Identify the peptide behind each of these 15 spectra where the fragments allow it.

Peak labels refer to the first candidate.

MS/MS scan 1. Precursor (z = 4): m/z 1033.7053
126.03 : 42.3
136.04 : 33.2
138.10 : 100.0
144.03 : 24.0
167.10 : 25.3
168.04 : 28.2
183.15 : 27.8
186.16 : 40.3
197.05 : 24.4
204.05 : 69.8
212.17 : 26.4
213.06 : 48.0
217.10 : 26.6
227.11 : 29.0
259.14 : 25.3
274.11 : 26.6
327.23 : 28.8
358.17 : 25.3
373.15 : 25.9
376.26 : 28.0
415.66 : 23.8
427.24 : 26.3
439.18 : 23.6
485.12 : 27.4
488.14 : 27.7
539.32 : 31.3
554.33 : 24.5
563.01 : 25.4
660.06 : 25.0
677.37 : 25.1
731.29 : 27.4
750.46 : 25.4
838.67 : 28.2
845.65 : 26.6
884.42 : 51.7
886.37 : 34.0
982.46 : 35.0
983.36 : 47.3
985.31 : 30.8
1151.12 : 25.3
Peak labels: none made
Plausible peptides: none found

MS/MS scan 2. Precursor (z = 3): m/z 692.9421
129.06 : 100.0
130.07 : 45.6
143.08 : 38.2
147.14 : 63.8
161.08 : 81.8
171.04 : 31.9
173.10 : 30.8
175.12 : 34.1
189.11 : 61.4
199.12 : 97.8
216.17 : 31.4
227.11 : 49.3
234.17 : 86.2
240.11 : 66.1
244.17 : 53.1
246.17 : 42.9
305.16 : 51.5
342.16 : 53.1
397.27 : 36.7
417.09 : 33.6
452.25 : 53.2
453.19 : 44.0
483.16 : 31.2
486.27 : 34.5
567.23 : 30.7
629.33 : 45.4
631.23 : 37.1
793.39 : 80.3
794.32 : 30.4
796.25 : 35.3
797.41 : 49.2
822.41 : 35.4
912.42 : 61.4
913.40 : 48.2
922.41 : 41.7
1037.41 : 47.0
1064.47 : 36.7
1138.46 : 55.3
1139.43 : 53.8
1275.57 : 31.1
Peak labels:
- y1 +K, 147.14
- y2 +S, 234.17
- y3 +A, 305.16
- y4 +F, 452.25
- y5 +D, 567.23
- y7 +PE, 793.39
- y7^2+, 397.27
- y8 +E, 922.41
- y9 +D, 1037.41
- y10 +T, 1138.46
- y11 +H, 1275.57
- y14^2+ +SEV, 796.25
- b2 +TS, 189.11
- y1-H2O, 129.06
- b2-H2O, 171.04
- a2, 161.08
- y7 M+1, 794.32
Plausible peptides:
- TSS[Phospho]MSEVHTDEPEDFASK [50%]
- TSSMS[Phospho]EVHTDEPEDFASK [25%]
- TS[Phospho]SMSEVHTDEPEDFASK [20%]
The doubt is over which residue is modified.
Source protein: Sodium/calcium exchanger 3 (Slc8a3, S4R2P9) | Taxon: Mus musculus

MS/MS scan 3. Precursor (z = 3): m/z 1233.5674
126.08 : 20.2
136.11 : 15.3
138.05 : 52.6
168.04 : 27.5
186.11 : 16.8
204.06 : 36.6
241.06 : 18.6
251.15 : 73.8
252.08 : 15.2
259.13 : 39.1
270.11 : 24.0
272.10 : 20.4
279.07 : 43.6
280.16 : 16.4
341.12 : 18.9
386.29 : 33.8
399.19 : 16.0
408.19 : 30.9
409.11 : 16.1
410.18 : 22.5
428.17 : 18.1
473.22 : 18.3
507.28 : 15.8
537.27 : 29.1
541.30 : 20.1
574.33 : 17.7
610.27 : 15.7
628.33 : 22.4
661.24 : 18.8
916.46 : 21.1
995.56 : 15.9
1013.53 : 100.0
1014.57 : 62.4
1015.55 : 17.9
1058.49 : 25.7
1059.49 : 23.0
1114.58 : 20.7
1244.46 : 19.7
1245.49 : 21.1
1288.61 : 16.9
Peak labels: none made
Plausible peptides: unidentified

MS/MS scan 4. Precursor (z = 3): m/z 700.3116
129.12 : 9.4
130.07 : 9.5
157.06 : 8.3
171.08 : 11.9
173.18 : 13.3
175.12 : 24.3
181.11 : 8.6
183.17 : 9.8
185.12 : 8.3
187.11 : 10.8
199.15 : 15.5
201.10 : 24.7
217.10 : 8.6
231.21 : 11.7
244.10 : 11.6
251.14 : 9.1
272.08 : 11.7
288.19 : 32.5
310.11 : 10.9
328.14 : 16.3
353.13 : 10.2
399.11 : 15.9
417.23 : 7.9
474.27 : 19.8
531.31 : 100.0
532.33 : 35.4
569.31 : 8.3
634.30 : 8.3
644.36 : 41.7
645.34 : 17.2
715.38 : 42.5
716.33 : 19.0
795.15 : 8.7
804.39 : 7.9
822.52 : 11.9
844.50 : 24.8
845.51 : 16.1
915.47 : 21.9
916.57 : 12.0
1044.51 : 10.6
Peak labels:
- y1 +R, 175.12
- y2 +L, 288.19
- y4 +GE, 474.27
- y5 +G, 531.31
- y6 +L, 644.36
- y7 +A, 715.38
- y8 +E, 844.50
- y9 +A, 915.47
- y10 +E, 1044.51
- b2 +ES, 217.10
- y1-H2O, 157.06
- b2-H2O, 199.15
- b3-H2O, 328.14
- b4-H2O, 399.11
- b16-H2O^2+, 804.39
- y5 M+1, 532.33
- y6 M+1, 645.34
- y7 M+1, 716.33
- y8 M+1, 845.51
- y9 M+1, 916.57
Plausible peptides:
- ESEAST[Phospho]PTATEAEALGGELR [50%]
- ES[Phospho]EASTPTATEAEALGGELR [15%]
- ESEAS[Phospho]TPTATEAEALGGELR [15%]
- ESEASTPT[Phospho]ATEAEALGGELR [10%]
The doubt is over which residue is modified.
Source protein: FERM domain-containing protein 5 (Frmd5, Q6P5H6) | Taxon: Mus musculus

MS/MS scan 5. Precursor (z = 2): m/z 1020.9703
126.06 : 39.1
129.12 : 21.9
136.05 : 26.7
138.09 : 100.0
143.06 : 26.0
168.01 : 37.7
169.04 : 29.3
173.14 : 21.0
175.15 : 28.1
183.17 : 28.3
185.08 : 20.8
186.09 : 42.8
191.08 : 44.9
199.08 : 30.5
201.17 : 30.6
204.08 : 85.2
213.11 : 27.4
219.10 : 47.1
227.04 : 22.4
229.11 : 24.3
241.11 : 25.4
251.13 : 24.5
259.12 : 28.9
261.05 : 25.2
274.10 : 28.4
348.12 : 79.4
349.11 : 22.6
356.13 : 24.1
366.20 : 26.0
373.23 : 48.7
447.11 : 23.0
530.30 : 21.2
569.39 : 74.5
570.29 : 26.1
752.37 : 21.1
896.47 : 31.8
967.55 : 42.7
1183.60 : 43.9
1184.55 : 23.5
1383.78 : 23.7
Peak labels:
- y1 +R, 175.15
- y3 +PT, 373.23
- y5 +PV, 569.39
- b2 +SM, 219.10
- b3 +E, 348.12
- b4 +V, 447.11
- y2-NH3, 259.12
- y3-NH3, 356.13
- y8-H3PO4, 752.37
- y10-H3PO4, 896.47
- y11-H3PO4, 967.55
- y13-H3PO4, 1183.60
- y15-H3PO4, 1383.78
- b2-H2O, 201.17
- a2, 191.08
- y5 M+1, 570.29
- y13-H3PO4 M+1, 1184.55
Plausible peptides:
- SMEVLSITDAGSGGS[Phospho]PVPTR [95%]
Theoretical neutral mass: 2039.9235 Da | Bond coverage: 6 of 19 | Source protein: Serine/threonine-protein kinase BRSK1 (Brsk1, Q5RJI5) | Taxon: Mus musculus

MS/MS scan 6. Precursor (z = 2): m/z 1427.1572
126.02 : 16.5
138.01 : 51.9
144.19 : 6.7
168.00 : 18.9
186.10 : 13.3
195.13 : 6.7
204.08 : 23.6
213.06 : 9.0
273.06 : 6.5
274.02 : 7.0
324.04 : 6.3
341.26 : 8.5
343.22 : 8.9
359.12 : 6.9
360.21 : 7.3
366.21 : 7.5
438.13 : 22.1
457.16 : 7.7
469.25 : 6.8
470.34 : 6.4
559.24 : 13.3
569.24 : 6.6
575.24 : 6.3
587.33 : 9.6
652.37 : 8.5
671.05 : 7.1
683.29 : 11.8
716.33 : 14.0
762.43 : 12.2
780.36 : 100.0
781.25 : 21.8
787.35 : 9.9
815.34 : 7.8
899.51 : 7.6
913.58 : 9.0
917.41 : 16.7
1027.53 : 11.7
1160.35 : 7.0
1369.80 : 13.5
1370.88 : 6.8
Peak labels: none made
Plausible peptides: unassigned

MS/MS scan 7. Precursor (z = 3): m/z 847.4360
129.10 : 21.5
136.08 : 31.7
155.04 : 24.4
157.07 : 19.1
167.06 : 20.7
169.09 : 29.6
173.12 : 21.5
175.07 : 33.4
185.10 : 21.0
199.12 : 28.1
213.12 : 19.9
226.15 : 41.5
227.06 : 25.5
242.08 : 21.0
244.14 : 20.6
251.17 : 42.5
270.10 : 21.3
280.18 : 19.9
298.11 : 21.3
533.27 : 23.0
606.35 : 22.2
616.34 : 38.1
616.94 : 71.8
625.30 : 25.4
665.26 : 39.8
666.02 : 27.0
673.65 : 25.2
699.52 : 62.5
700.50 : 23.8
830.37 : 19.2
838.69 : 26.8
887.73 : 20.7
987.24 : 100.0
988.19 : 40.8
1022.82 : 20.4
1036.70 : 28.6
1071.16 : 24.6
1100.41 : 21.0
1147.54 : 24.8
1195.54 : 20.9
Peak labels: none made
Plausible peptides: unassigned

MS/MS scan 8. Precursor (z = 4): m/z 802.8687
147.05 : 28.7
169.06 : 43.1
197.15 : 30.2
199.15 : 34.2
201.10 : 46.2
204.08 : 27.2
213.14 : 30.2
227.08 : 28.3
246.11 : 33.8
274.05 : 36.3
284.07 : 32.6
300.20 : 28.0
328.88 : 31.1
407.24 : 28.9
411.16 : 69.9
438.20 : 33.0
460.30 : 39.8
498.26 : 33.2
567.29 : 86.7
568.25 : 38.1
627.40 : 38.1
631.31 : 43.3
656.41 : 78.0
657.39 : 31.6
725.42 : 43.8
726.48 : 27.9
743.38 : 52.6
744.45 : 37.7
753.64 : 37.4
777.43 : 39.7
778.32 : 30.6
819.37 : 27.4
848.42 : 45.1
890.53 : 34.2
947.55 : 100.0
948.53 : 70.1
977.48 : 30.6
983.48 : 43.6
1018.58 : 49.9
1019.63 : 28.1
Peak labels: none made
Plausible peptides: not identified

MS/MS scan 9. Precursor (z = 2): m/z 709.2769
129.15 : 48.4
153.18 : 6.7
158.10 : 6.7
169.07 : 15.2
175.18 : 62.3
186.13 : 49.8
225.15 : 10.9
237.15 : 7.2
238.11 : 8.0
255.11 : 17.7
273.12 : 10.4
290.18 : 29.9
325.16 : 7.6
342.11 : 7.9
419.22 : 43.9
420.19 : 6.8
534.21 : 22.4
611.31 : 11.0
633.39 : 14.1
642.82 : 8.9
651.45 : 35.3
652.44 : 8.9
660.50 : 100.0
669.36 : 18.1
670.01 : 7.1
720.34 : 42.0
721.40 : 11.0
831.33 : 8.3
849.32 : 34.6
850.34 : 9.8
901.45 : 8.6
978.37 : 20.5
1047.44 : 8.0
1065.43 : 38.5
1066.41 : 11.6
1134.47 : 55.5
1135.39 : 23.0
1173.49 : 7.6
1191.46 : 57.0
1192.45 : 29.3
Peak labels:
- y1 +R, 175.18
- y2 +D, 290.18
- y3 +E, 419.22
- y4 +D, 534.21
- y5 +V, 633.39
- y6 +S, 720.34
- y7 +E, 849.32
- y8 +E, 978.37
- y9 +S, 1065.43
- b2 +KG, 186.13
- y2-NH3, 273.12
- y7-H2O, 831.33
- y9-H2O, 1047.44
- y10-H3PO4, 1134.47
- y11-H3PO4, 1191.46
- b2-NH3, 169.07
- b3-H3PO4, 255.11
- b4-H3PO4, 342.11
- b9-H3PO4, 901.45
- a3, 325.16
- prec-H3PO4^2+, 660.50
- y3 M+1, 420.19
- y6 M+1, 721.40
- y7 M+1, 850.34
- y9 M+1, 1066.41
- y10-H3PO4 M+1, 1135.39
- y11-H3PO4 M+1, 1192.45
Plausible peptides:
- KGS[Phospho]SEESVDEDR [65%]
- KGSS[Phospho]EESVDEDR [35%]
The doubt is over which residue is modified.
Source protein: Ankyrin-2 (Ank2, Q8C8R3) | Taxon: Mus musculus

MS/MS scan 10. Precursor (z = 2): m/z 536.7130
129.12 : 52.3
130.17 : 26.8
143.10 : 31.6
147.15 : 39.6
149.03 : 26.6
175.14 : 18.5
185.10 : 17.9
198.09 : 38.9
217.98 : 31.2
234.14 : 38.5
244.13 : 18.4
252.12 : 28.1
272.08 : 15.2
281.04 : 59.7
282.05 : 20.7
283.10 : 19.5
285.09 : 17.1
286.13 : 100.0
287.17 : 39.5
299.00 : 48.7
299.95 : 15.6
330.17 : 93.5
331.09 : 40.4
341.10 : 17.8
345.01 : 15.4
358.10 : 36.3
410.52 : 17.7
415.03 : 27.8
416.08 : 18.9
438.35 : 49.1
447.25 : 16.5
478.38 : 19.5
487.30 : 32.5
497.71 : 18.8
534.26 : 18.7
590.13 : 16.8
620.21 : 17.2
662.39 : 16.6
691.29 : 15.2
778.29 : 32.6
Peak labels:
- y1 +K, 147.15
- y2 +S, 234.14
- y1-H2O, 129.12
- y5-NH3, 534.26
- y6-H3PO4, 620.21
- y7-H3PO4, 691.29
- y8-H3PO4, 778.29
Plausible peptides:
- VPSAS[Phospho]DSDSK [50%]
- VPS[Phospho]ASDSDSK [30%]
- VPSASDS[Phospho]DSK [15%]
The doubt is over which residue is modified.
Source protein: Hepatoma-derived growth factor-related protein 2 (Hdgfl2, Q3UMU9) | Taxon: Mus musculus

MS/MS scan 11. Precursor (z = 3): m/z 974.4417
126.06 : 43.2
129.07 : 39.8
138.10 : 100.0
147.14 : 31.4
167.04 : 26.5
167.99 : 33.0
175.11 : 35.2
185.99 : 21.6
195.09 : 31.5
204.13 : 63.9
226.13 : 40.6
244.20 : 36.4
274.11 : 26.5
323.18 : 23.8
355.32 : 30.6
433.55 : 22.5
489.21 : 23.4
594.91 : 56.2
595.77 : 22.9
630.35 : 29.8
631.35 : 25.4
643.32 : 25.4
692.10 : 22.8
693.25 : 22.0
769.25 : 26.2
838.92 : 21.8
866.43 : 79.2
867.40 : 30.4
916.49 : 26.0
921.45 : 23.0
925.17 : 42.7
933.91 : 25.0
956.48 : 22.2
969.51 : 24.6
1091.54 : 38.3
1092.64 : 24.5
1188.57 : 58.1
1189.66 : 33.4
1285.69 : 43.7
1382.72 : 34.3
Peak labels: none made
Plausible peptides: unassigned

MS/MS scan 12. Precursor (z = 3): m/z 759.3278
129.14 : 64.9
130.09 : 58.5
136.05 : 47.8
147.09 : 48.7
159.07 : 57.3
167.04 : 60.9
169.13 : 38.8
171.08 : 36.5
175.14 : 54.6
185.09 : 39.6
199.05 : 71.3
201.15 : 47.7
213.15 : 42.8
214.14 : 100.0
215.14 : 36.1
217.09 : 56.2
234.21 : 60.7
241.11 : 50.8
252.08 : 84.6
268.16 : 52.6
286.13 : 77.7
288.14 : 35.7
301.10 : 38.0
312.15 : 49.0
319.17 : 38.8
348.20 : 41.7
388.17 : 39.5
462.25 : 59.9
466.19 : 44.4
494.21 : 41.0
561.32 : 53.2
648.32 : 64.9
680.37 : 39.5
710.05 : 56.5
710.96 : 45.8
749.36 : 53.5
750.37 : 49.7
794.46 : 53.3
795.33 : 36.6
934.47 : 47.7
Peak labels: none made
Plausible peptides: no peptide assigned

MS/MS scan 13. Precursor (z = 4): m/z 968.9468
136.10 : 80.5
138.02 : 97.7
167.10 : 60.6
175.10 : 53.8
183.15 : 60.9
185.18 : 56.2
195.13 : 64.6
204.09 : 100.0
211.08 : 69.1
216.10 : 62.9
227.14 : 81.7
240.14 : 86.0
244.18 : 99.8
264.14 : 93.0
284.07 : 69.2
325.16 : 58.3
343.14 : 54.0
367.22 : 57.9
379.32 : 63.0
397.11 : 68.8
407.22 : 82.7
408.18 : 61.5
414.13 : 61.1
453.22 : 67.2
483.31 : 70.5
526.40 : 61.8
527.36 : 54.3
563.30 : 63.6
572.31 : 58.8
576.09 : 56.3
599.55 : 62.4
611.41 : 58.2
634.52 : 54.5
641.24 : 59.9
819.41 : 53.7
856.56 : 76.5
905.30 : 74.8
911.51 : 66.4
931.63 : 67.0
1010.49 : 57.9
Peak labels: none made
Plausible peptides: none found

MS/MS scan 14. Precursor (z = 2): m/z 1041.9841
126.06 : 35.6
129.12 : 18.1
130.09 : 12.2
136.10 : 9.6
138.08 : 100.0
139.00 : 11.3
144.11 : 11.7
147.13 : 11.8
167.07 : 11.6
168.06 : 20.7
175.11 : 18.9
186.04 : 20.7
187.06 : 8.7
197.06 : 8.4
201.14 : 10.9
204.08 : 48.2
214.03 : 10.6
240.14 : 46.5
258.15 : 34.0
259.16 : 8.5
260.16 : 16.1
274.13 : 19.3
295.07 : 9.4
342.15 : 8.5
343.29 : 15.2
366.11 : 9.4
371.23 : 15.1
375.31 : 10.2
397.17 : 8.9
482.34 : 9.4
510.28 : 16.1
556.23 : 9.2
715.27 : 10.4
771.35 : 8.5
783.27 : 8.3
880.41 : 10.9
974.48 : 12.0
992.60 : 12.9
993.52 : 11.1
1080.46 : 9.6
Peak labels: none made
Plausible peptides: no reliable match

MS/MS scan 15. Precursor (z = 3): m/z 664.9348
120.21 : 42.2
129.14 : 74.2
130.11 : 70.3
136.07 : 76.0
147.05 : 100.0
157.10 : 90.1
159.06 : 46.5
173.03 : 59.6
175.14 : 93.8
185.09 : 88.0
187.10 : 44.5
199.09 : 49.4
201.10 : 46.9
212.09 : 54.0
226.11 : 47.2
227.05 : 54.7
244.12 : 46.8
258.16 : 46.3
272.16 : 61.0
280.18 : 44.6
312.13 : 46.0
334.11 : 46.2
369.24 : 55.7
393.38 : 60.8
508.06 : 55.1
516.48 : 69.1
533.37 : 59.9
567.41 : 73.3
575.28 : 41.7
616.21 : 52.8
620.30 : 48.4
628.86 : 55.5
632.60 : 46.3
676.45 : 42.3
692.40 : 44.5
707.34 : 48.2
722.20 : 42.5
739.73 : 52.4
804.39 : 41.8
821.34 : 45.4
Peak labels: none made
Plausible peptides: unassigned

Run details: The sample analysed here came from Mus musculus. Measured on Orbitrap Fusion Lumos. The fragment scans are low resolution (about ±0.5 m/z).